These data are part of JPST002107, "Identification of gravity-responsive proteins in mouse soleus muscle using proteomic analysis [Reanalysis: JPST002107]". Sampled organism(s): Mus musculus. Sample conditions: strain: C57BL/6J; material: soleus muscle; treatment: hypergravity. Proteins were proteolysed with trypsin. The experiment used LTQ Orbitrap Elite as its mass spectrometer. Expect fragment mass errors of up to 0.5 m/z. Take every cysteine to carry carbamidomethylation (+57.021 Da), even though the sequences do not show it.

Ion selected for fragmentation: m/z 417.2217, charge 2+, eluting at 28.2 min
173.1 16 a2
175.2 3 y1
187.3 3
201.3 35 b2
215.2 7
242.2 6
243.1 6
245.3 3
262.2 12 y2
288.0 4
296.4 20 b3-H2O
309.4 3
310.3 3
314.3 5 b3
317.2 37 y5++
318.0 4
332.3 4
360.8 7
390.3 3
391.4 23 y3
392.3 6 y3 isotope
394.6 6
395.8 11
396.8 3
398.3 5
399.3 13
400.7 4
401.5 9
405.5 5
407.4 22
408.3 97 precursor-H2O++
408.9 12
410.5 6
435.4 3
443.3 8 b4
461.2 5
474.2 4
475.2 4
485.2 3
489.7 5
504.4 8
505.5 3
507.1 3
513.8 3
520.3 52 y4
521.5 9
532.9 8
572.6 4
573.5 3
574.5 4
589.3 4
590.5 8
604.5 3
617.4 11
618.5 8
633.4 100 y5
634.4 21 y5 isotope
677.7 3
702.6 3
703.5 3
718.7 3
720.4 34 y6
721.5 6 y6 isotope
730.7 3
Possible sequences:
  LSLEESR (secure)
Mods: none | Share of listed intensity explained: 64% | Cleavages seen: 6 of 6 | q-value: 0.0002 | Order not shown by the fragments: none